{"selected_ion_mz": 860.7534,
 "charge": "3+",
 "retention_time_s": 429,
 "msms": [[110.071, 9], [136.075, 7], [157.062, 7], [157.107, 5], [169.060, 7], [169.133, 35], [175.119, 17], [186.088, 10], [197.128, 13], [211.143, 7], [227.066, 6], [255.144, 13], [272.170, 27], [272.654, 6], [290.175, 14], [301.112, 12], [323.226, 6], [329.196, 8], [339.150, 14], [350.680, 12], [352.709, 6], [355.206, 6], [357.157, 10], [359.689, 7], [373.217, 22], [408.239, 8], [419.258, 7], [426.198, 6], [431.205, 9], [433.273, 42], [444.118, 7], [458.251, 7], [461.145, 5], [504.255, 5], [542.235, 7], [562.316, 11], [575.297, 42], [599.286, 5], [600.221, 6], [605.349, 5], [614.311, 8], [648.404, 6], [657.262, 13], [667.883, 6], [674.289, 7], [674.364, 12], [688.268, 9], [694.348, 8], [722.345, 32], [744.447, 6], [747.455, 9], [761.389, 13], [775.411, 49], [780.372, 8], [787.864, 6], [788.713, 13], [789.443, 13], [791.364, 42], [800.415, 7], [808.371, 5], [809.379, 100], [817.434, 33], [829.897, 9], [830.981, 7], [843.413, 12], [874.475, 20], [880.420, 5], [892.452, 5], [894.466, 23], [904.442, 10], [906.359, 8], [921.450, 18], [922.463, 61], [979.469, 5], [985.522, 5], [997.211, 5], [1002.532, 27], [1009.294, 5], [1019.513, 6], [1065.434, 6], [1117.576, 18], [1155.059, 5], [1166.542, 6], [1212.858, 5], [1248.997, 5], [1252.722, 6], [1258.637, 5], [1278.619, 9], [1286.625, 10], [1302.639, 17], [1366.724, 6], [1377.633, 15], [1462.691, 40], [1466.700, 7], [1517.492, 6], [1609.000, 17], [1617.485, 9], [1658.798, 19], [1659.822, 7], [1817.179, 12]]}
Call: (tmtpro)-QEC(cam)SIPVC(cam)GQDQVTVAMTPR (99%)
Mods: a TMTpro tag on the N-terminus, carbamidomethylation on C3 and carbamidomethylation on C8
Theoretical neutral mass: 2579.2467 Da
Cleavages seen: 18 of 19
Observed mass: 2579.238 Da
What each peak is:
157.107  y1-H2O+
169.133  PV-CO internal
175.119  y1+
186.088  GQ internal
197.128  PV internal
211.143  IP internal
255.144  y2-NH3+
272.170  y2+
301.112  GQD internal
355.206  y3-H2O+
357.157  PVC(cam) internal
373.217  y3+
433.273  b1+
461.145  C(cam)GQD internal
504.255  y4+
542.235  PVC(cam)GQ internal
562.316  b2+
575.297  y5+
614.311  y11-H2O++
657.262  PVC(cam)GQD internal
674.364  y6+
694.348  a3+
722.345  b3+
775.411  y7+
791.364  b4-H2O+
809.379  b4+
829.897  y15++
874.475  y8+
894.466  a5+
904.442  b5-H2O+
921.450  y17-NH3++
922.463  b5+
985.522  y9-NH3+
1002.532  y9+
1019.513  b6+
1117.576  y10+
1278.619  b8+
1302.639  y12+
1462.691  y13+
1658.798  y15+

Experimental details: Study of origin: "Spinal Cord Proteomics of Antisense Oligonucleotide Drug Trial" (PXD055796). Derived from Homo sapiens. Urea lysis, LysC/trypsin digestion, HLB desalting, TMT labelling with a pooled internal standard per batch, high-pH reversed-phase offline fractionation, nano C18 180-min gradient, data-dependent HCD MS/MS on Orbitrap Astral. Sample conditions: run type: fraction series; material: spinal cord tissue; extract: high-pH reversed-phase peptide fraction; fraction: 62. The enzyme used for digestion was trypsin. The fragmentation method was HCD, and the measurements were made on Orbitrap Astral.